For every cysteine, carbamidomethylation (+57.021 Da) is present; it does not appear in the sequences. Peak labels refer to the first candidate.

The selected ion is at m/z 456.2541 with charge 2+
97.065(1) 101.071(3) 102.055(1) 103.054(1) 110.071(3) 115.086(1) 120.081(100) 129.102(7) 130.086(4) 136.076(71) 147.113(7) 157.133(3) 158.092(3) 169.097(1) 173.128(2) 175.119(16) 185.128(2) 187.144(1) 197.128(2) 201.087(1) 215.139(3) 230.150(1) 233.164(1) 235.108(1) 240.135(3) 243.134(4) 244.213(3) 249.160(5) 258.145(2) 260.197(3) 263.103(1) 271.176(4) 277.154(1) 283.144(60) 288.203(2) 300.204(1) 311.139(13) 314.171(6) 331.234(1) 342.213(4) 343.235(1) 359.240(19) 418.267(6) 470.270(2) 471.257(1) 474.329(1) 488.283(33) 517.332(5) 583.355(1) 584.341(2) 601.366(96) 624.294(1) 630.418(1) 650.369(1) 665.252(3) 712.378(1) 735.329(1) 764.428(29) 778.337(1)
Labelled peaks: y1 +R = 175.119, y2 +I = 288.203, y3 +A = 359.240, y4 +E = 488.283, y5 +L = 601.366, y6 +Y = 764.428, b2 +FY = 311.139, y1-NH3 = 158.092, y2-NH3 = 271.176, y3-NH3 = 342.213, y4-H2O = 470.270, y4-NH3 = 471.257, y5-H2O = 583.355, y5-NH3 = 584.341, a2 = 283.144, internal-AI-CO = 157.133, internal-AI = 185.128, internal-EA = 201.087, internal-LE-CO = 215.139, internal-LE = 243.134, internal-YL-CO = 249.160, internal-YL = 277.154, internal-LEA = 314.171, immonium E = 102.055, immonium F = 120.081, immonium Y = 136.076
Possible sequences:
* FYLEAIR 0.99
Elemental formula: C44H66N10O11
Calculated monoisotopic mass: 910.4913 Da
Precursor error: +2.6 ppm
Protein: Phosphotransferase (EHI_098290, A0A8U0WP42)
Protein positions: 407-413
Precursor neutral mass: 910.494 Da
Stretches of unproven order: none

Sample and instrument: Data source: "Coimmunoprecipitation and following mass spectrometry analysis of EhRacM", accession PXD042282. Material from Entamoeba histolytica HM-1:IMSS was analysed. Proteins were cut into peptides with trypsin. Mass spectrometer used: Orbitrap Fusion Lumos.